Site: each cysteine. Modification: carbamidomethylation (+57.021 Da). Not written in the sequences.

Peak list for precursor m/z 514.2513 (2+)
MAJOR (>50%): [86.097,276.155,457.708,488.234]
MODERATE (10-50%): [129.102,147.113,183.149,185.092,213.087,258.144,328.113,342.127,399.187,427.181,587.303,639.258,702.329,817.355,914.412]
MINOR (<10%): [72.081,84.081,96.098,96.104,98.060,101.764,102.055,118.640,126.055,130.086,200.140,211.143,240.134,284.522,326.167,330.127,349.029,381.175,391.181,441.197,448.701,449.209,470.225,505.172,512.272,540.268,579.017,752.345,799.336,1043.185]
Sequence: LPDDVPDEK (confidence 99%)
Bond coverage: 8 of 8
Source protein: Alcohol dehydrogenase-like N-terminal domain-containing protein (ASPBRDRAFT_45633, A0A1L9UCB3)
Location: 194-202
Observed mass: 1026.488 Da
Ions assigned: 457.708 y8(2+), 488.234 y4, 276.155 y2, 86.097 imm. L/I, 258.144 y2-H2O, 817.355 y7, 427.181 internal PDDV, 328.113 internal PDD, 213.087 internal PD, 587.303 y5, 702.329 y6, 183.149 a2, 129.102 y1-H2O, 639.258 internal PDDVPD, 147.113 y1, 914.412 y8, 342.127 internal PDE, 185.092 internal PD-CO, 211.143 b2, 512.272 a5, 84.081 imm. K-NH3, 441.197 b4, 540.268 b5, 130.086 y1-NH3, 470.225 y4-H2O, 448.701 y8-H2O(2+), 391.181 y3, 72.081 imm. V, 752.345 b7, 330.127 internal DDV, 102.055 imm. E, 326.167 b3

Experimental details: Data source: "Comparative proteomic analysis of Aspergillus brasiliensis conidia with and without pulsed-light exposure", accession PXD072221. The sample originates from Aspergillus brasiliensis CBS 101740. Experimental condition: strain: CBS 101740; material: conidia; treatment: pulsed light; dose: 1.24 J/cm2. Digest: trypsin. Instrument = Q Exactive HF.